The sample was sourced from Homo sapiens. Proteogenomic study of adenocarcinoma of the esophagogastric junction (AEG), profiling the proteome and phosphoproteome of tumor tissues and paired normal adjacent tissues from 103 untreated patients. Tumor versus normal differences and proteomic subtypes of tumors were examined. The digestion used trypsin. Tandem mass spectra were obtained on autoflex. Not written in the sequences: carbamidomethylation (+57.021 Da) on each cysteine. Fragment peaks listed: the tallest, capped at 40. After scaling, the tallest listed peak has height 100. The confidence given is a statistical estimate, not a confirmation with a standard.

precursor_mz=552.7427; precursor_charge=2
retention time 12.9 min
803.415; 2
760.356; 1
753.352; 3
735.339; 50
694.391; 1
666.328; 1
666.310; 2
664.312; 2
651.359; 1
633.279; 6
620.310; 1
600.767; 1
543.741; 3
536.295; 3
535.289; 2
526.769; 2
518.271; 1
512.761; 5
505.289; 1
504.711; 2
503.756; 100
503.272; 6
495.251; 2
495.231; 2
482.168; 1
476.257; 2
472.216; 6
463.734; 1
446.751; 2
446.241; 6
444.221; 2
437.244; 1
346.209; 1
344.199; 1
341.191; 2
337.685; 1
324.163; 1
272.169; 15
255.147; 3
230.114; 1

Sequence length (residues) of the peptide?
9 residues in total.

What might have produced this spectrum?
DAERPPS[+79.9663]PR
Probability: 99%

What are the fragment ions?
y2 at 272.169; y5 at 633.279; y8²⁺ at 495.231; b4 at 472.216; b6 at 666.328; y2-NH3 at 255.147; y3-H3PO4 at 341.191; y5-H3PO4 at 535.289; y6-H3PO4²⁺ at 346.209; y8-H3PO4²⁺ at 446.241; b7-H3PO4 at 735.339; a4 at 444.221; parent-H3PO4²⁺ at 503.756; parent-H2O²⁺ at 543.741

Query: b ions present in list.
b4 and b6.